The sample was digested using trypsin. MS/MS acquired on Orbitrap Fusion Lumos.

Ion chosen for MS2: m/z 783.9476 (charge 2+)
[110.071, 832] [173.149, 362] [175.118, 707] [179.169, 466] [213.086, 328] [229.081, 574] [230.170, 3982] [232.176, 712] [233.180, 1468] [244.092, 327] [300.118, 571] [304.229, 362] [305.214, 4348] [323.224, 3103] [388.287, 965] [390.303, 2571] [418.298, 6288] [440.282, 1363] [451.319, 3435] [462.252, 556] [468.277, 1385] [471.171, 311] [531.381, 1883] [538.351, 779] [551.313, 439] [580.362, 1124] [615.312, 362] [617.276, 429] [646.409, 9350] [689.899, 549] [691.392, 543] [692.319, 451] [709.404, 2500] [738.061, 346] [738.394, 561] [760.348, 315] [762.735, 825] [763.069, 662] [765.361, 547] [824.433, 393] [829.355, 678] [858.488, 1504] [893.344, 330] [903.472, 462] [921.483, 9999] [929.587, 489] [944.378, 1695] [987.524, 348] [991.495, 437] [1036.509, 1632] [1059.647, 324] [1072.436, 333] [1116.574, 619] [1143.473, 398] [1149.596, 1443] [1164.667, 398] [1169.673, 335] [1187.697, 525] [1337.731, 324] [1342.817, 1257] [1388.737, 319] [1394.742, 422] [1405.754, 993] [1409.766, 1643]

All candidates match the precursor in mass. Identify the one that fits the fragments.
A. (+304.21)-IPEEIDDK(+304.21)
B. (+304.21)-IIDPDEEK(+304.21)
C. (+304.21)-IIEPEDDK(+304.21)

Candidate B. The number of matched b and y ions is 5 for A, 13 for B and 6 for C.

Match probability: 0.99
Assignments: {"451.319": "y1", "580.362": "y2", "709.404": "y3", "824.433": "y4", "921.483": "y5", "1036.509": "y6", "1149.596": "y7", "418.298": "b1", "531.381": "b2", "646.409": "b3", "858.488": "b5", "987.524": "b6", "1116.574": "b7", "691.392": "y3-18", "903.472": "y5-18", "390.303": "a1", "213.086": "int DP", "471.171": "int PDEE", "305.214": "whole tag"}